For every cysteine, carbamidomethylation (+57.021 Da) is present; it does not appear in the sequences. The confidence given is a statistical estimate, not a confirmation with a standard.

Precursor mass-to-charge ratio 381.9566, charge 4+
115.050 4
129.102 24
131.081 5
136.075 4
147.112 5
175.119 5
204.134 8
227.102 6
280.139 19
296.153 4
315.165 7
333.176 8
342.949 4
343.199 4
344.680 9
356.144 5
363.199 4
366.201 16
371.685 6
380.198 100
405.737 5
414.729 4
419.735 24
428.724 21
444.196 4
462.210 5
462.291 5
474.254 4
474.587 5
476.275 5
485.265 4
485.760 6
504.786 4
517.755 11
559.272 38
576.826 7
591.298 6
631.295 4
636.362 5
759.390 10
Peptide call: SNTASLKKEYVER, 55%
Observed mass: 1523.797 Da
Assigned peaks:
* 136.075 = imm Y
* 175.119 = y1
* 476.275 = y7²⁺
Likely co-fragmented peptide: KGPNHGPAPIPEEGK (4+, m/z 382.71): y1 147.112, y2 204.134, y3 333.176, y5 559.272, b6 591.298, b8 759.390

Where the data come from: The digesting enzyme was trypsin. Note that the data were acquired on Orbitrap Exploris 480 with HCD fragmentation.